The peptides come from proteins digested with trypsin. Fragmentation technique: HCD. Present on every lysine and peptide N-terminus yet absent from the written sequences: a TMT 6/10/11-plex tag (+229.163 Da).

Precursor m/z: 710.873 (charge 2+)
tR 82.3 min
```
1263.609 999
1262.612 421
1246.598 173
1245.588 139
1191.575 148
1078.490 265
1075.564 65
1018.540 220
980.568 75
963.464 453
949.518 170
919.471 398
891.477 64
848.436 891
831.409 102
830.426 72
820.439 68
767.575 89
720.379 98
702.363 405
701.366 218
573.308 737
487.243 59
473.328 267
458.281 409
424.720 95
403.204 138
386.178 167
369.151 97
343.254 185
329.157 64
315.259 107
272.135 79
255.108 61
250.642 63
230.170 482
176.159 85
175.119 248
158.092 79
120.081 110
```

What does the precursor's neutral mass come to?
Applying (m/z − 1.00728) × 2 yields 1419.731 Da.

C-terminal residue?
R, arginine.

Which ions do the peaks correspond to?
immonium F at 120.081 | y1-NH3 at 158.092 | y1 at 175.119 | cleaved tag at 230.170 | y2-NH3 at 272.135 | a1 at 315.259 | y3-NH3 at 329.157 | b1 at 343.254 | y4-NH3 at 386.178 | y4 at 403.204 | y8++ at 424.720 | b2 at 458.281 | b3 at 573.308 | b4 at 701.366 | precursor-NH3++ at 702.363 | y7 at 720.379 | a5 at 820.439 | b5-H2O at 830.426 | b5-NH3 at 831.409 | b5 at 848.436 | a6 at 891.477 | b6 at 919.471 | y9 at 963.464 | b7 at 1018.540 | b8 at 1075.564 | y10 at 1078.490

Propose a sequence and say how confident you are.
1) LDDQFAVGGNR: firm, 99%

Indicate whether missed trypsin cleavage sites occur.
The peptide contains none.